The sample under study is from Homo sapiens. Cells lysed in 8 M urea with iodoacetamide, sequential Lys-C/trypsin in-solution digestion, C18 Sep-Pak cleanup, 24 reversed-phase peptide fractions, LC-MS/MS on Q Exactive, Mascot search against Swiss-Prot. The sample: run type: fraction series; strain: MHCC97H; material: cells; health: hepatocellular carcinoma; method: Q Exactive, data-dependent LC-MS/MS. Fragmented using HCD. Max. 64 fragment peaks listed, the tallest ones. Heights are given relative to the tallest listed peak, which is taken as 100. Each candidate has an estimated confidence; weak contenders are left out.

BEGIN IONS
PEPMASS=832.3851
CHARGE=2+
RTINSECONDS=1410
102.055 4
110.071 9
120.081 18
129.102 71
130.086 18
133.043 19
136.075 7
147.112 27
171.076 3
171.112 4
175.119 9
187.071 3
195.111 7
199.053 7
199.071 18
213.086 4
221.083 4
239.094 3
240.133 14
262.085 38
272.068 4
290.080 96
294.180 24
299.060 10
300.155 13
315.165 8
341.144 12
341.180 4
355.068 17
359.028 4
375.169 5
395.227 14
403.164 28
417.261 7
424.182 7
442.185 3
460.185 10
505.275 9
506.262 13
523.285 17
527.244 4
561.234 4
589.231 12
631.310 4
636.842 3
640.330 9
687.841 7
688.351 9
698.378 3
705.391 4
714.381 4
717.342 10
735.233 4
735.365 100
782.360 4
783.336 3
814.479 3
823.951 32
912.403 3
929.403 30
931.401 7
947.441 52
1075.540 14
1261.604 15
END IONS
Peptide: C[Carbamidomethyl]EIGEKPDPDQTFK
Confidence: 0.99
Modifications: carbamidomethylation on C1; Molecular formula: C71H110N18O26S; Error: -0.2 ppm; Backbone bonds with an ion: 10 of 13; Protein match: Cell division cycle protein 27 homolog (CDC27, P30260); Location: 156-169
Interpreted peaks:
735.37,y6
290.08,b2
129.10,y1-H2O
947.44,y8
262.09,a2
929.40,b8
403.16,b3
147.11,y1
294.18,y2
133.04,a1
130.09,y1-NH3
120.08,immonium F
523.29,y4
1261.60,y11
395.23,y3
1075.54,y9
506.26,y4-NH3
300.16,internal-EIG
589.23,b5
341.14,internal-PDQ
460.19,b4
505.28,y4-H2O
315.17,internal-GEK
687.84,y12++
375.17,a3
213.09,internal-PD
171.11,internal-IG
272.07,b2-H2O
631.31,y11++
561.23,a5
102.06,immonium E
341.18,internal-KPD
187.07,internal-GE